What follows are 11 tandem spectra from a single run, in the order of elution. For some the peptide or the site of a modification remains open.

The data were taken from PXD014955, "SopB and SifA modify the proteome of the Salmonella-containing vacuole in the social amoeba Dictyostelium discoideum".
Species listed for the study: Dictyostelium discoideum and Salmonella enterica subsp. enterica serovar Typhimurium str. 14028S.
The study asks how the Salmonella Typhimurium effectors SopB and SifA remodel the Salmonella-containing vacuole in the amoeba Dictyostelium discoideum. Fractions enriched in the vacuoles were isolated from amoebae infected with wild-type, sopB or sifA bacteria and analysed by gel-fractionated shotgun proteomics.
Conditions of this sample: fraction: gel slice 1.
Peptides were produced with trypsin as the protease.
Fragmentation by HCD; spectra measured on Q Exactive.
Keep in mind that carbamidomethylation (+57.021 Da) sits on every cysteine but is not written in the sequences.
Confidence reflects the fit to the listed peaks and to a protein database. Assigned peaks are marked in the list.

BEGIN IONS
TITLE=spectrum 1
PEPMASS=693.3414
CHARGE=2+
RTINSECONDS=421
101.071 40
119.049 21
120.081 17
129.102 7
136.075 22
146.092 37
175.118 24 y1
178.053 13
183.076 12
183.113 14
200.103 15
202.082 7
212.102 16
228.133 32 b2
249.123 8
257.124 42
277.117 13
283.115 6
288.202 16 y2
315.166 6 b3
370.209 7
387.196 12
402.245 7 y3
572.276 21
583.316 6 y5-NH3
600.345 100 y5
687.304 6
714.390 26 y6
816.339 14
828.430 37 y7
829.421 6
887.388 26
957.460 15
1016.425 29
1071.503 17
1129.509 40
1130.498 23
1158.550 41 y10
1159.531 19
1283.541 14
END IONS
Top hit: INSNQ[+0.9840]NNPTNLR [90%]
Modified residues: deamidation on Q5
Molecular formula: C55H92N20O22
Error: -0.9 ppm
Bond coverage: 8 of 11
Stretches of unproven order: I1-N2, N4-Q5, P8-T9

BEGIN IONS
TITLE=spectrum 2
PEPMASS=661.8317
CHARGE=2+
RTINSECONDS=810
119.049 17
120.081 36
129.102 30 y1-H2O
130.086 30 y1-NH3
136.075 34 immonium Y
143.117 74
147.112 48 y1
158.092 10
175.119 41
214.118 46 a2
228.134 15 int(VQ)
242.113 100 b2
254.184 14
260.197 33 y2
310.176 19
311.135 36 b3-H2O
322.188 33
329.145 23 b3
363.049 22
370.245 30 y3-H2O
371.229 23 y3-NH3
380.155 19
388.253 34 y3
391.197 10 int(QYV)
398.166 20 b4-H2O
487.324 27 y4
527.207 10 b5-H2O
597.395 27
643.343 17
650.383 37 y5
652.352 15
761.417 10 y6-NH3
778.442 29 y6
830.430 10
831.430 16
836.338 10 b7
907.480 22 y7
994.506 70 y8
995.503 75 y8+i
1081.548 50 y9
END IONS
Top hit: [+27.9949]-NVSSEQYVQIK [90%]
Modified residues: formylation on the N-terminus
Molecular formula: C57H91N15O21
Error: -1.9 ppm
Bond coverage: 9 of 10
Stretches of unproven order: N1-V2

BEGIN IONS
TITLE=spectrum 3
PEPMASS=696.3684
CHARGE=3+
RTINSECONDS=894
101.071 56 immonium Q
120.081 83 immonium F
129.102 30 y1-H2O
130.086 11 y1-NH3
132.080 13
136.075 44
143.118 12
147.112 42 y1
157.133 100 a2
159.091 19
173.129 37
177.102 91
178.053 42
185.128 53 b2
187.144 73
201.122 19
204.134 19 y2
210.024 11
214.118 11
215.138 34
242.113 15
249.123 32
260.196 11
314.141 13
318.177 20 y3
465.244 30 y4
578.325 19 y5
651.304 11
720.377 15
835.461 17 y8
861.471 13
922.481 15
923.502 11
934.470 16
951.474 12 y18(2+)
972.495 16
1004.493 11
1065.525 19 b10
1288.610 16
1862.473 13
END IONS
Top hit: ALANQLHSETVSGSLLFNGK with an M+1 precursor [90%]
Modified residues: none
Molecular formula: C91H148N26O30
Bond coverage: 8 of 19
Stretches of unproven order: A1-L2, A3-T10, V11-S12, G13-L15

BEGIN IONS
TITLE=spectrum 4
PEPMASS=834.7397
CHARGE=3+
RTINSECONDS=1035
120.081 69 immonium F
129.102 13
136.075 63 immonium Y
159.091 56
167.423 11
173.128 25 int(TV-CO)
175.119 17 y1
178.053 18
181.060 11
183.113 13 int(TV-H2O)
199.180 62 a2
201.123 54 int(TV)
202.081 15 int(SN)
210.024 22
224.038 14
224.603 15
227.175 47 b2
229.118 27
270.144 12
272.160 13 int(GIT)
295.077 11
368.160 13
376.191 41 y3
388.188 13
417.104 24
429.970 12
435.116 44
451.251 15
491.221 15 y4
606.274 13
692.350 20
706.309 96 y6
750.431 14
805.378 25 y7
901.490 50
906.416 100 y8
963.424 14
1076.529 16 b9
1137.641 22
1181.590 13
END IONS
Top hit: LLYGYDHTLFN[+0.9840]SGITVNTDSNR with an M+1 precursor [50%] or LLYGYDHTLFNSGITVNTDSNR with an M+2 precursor [40%]
Either deamidation, or the instrument picked a heavier isotope.

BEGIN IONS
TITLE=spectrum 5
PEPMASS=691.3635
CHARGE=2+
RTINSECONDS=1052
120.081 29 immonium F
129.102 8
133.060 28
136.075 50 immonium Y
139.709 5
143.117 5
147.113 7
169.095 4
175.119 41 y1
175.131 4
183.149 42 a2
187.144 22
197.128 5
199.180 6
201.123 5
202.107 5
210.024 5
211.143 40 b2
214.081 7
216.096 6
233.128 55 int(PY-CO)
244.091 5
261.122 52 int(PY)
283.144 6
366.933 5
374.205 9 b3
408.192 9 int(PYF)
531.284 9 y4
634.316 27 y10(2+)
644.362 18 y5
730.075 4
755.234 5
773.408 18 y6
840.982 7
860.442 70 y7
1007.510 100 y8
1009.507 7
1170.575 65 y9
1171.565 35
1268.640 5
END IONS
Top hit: LPYFSEIQIDR with an M+1 precursor [99%]
Modified residues: none
Molecular formula: C64H97N15O19
Bond coverage: 8 of 10
Stretches of unproven order: Q8-D10

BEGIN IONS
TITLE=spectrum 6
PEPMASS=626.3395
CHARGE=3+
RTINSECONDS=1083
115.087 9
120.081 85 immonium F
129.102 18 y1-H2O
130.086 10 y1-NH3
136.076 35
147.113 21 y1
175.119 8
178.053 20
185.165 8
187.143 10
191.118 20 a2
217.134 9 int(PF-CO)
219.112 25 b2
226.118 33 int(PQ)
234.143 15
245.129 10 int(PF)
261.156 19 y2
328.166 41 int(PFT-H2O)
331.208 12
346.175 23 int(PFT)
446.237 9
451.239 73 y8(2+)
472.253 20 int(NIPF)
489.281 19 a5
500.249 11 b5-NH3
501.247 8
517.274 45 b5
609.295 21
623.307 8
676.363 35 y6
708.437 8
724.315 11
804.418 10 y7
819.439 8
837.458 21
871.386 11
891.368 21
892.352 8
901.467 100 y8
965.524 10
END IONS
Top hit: FAANIPFTLPQSNTINK with an M+1 precursor [90%]
Modified residues: none
Molecular formula: C86H134N22O25
Bond coverage: 7 of 16
Stretches of unproven order: F1-A2, A3-I5, P6-L9, S12-I15

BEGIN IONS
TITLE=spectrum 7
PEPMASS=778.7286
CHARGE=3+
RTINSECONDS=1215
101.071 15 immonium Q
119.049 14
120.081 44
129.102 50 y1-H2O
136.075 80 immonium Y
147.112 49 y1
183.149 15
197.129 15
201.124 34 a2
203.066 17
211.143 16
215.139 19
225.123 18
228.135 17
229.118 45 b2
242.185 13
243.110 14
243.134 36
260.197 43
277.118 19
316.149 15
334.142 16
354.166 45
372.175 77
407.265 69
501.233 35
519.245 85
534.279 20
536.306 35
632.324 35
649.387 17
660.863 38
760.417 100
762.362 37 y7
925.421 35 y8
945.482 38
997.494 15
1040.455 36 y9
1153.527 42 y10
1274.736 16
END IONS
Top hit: VEIQNQLNQIIDYGNDIESK with an M+1 precursor [90%]
Modified residues: none
Molecular formula: C100H161N27O37
Bond coverage: 6 of 19
Stretches of unproven order: V1-E2, I3-I10, G14-S19

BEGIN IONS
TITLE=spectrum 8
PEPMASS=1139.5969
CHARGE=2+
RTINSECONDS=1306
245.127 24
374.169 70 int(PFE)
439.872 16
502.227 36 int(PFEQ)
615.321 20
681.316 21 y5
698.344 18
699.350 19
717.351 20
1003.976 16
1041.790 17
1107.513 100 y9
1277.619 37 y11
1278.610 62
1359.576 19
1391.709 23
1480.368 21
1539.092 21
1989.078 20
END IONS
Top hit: GIPFEQLTIGIPTEVYQNEK with an M+2 precursor [60%]

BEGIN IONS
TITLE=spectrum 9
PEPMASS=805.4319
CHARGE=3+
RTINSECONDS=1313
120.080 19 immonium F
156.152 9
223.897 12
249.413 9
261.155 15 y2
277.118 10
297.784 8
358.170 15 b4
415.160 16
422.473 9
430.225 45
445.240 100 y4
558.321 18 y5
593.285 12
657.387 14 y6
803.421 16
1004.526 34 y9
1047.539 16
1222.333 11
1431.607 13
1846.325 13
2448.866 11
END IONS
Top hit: TANAIAQQVGIDQVFAEVLPSNK with an M+1 precursor [90%]
Modified residues: none
Molecular formula: C106H173N29O35
Bond coverage: 6 of 22
Stretches of unproven order: T1-A4, I5-V14, F15-E17, P20-S21, N22-K23

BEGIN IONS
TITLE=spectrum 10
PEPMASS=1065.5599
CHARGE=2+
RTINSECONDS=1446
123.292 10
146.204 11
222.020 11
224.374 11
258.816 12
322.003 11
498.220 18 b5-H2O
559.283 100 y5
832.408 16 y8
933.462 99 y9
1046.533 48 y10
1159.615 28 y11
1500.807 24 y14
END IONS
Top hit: DLESAINNLLITSSVPASER with an M+1 precursor [90%]
Modified residues: none
Molecular formula: C90H153N25O34
Bond coverage: 6 of 19
Stretches of unproven order: D1-I6, N7-L9, S13-V15, P16-R20

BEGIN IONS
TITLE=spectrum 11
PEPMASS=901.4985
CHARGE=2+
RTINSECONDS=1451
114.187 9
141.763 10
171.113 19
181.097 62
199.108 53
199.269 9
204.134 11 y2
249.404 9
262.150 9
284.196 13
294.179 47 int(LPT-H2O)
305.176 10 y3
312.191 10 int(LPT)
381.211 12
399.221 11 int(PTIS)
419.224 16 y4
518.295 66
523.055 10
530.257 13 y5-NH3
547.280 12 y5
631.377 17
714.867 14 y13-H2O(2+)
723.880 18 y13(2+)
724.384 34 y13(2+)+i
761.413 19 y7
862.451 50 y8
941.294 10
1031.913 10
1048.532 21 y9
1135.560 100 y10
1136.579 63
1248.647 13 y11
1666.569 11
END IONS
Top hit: QILPTISWTTLQNTGK with an M+1 precursor [99%]
Modified residues: none
Molecular formula: C81H133N21O25
Bond coverage: 10 of 15
Stretches of unproven order: Q1-L3, P4-T5, T10-L11, G15-K16